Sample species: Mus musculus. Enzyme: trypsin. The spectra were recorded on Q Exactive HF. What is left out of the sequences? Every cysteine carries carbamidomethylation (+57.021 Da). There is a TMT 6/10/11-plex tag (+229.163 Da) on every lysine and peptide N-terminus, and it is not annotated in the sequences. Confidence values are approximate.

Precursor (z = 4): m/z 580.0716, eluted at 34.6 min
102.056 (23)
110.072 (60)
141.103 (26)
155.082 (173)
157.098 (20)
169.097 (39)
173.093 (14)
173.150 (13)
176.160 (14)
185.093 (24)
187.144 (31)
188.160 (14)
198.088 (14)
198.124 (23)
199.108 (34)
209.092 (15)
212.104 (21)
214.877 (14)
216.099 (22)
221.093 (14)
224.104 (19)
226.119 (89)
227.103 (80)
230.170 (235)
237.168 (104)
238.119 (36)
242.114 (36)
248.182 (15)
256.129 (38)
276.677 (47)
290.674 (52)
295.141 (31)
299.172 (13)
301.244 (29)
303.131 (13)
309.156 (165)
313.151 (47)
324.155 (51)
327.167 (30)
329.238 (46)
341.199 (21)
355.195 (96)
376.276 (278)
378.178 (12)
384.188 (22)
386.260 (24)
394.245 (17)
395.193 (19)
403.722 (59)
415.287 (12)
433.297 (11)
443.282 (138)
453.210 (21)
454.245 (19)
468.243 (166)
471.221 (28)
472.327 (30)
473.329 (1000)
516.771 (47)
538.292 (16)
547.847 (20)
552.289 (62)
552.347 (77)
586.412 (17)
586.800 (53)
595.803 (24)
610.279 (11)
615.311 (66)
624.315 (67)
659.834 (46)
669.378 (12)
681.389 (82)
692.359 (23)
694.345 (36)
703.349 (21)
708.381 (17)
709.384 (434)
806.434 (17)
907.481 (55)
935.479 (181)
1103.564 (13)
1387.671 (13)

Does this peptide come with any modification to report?
None.

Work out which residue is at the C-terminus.
Lysine, written K.

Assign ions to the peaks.
- 102.056: imm(E)
- 110.072: imm(H)
- 141.103: PA-CO internal
- 155.082: PG internal
- 157.098: SP-CO internal
- 169.097: PA internal
- 173.093: AT internal
- 185.093: SP internal
- 198.088: ASG-H2O internal
- 199.108: EP-CO internal
- 209.092: EP-H2O internal
- 216.099: ASG internal
- 224.104: SPG-H2O internal
- 226.119: PGA internal
- 227.103: EP internal
- 230.170: tag ion
- 237.168: y2 2+
- 238.119: PAS-H2O internal
- 242.114: SPG internal
- 256.129: PAS internal
- 290.674: b3 2+
- 301.244: a1
- 303.131: SGAS internal
- 313.151: PASG internal
- 324.155: PEP internal
- 327.167: PGAT internal
- 329.238: b1
- 355.195: b4 2+
- 376.276: y1
- 384.188: PASGA internal
- 395.193: PEPA internal
- 403.722: b5 2+
- 415.287: a2
- 443.282: b2
- 468.243: b6 2+
- 471.221: PASGAS internal
- 473.329: y2
- 516.771: b7 2+
- 552.289: b8 2+
- 552.347: a3
- 586.412: y3
- 586.800: b9-H2O 2+
- 595.803: b9 2+
- 615.311: b10-H2O 2+
- 624.315: b10 2+
- 659.834: b11 2+
- 681.389: a4
- 692.359: b4-NH3
- 694.345: b12-H2O 2+
- 703.349: b12 2+
- 709.384: b4
- 806.434: b5
- 907.481: a6
- 935.479: b6
- 1103.564: b8
- 1387.671: b12-H2O

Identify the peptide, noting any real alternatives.
VNHEPEPASGASPGATIPK (confidence 0.99)

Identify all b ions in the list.
b1, b2, b3, b4, b5, b6, b7, b8, b9, b10, b11 and b12.

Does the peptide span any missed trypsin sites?
Zero missed sites.

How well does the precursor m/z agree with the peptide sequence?
The expected m/z is 580.0693, making the error +4.0 ppm.